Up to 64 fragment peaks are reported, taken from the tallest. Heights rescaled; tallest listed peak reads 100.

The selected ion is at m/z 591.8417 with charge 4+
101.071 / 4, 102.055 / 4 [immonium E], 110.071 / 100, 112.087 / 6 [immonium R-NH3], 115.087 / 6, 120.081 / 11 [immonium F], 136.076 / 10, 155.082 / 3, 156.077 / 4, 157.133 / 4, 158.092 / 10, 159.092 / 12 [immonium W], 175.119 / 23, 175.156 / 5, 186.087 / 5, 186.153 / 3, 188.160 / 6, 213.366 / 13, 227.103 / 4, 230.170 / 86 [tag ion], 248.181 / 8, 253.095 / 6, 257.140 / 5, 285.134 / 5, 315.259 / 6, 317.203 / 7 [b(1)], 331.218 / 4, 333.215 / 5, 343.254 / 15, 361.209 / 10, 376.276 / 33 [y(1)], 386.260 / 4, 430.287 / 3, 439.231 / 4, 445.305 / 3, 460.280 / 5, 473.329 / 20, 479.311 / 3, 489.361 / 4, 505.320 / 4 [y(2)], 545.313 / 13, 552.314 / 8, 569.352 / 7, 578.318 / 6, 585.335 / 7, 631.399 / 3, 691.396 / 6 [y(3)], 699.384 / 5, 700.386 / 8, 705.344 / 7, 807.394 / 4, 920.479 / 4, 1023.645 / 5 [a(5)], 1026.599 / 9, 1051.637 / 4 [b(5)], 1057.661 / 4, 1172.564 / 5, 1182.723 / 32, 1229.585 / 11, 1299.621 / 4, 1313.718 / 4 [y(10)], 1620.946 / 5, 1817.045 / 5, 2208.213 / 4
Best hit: [+229.1629]-SMVK[+229.1629]FPGGTPGRWEK[+229.1629] - highly likely
Mods: a TMT 6/10/11-plex tag on the N-terminus, a TMT 6/10/11-plex tag on K4 and a TMT 6/10/11-plex tag on K15 | Theoretical neutral mass: 2363.3392 Da | Backbone bonds with an ion: 5 of 14 | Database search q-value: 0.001 | Protein's organism: Homo sapiens | Residues the ladder does not order: M2-F5, P6-R12

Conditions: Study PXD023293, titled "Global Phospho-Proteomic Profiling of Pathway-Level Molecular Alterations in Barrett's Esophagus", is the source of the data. Organism of origin: Homo sapiens. Conditions of this sample: material: esophageal biopsy; multiplexed: Barrett's esophagus, paired adjacent normal and non-Barrett's control biopsies. The proteins were cleaved with trypsin. The peptides were measured on Q Exactive HF-X. Fragment m/z values are singly charged equivalents where a charge could be assigned, and as recorded otherwise.